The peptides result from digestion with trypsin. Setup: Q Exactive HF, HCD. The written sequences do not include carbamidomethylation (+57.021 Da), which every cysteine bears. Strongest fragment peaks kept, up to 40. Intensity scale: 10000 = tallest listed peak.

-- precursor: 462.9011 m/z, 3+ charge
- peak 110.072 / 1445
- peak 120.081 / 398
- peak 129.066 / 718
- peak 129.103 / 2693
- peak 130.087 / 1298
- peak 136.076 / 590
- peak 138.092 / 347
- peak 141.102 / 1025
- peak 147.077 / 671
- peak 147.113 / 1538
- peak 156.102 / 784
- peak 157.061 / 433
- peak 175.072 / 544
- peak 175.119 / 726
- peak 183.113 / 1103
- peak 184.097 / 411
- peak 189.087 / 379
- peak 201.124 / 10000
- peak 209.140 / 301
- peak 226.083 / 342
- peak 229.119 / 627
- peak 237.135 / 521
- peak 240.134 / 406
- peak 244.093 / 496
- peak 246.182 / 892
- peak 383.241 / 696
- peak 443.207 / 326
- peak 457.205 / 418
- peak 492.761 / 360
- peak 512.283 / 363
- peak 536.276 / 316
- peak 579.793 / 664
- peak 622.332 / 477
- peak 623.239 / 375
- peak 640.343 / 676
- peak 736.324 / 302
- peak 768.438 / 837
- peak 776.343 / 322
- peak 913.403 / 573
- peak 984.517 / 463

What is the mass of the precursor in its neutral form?
A neutral mass of 1385.681 Da follows from (m/z − 1.00728) × 3.

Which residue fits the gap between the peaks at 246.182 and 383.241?
The peaks are 137.059 apart, matching histidine (H) with residue mass 137.059.

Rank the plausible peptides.
DLSSSEKQEHVK (0.99)

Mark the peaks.
m/z 110.072: immonium H
m/z 129.103: y1-H2O+
m/z 130.087: y1-NH3+
m/z 147.077: internal SS-CO
m/z 147.113: y1+
m/z 157.061: internal SS-H2O
m/z 175.072: internal SS
m/z 201.124: a2+
m/z 209.140: internal HV-CO
m/z 229.119: b2+
m/z 237.135: internal HV
m/z 246.182: y2+
m/z 383.241: y3+
m/z 492.761: y8++
m/z 512.283: y4+
m/z 536.276: y9++
m/z 579.793: y10++
m/z 622.332: y5-H2O+
m/z 640.343: y5+
m/z 768.438: y6+
m/z 984.517: y8+

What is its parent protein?
Dynactin subunit 1 (Dctn1, O08788), residues 379 to 390.

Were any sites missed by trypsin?
The sequence shows 1: after K7.

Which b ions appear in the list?
b2.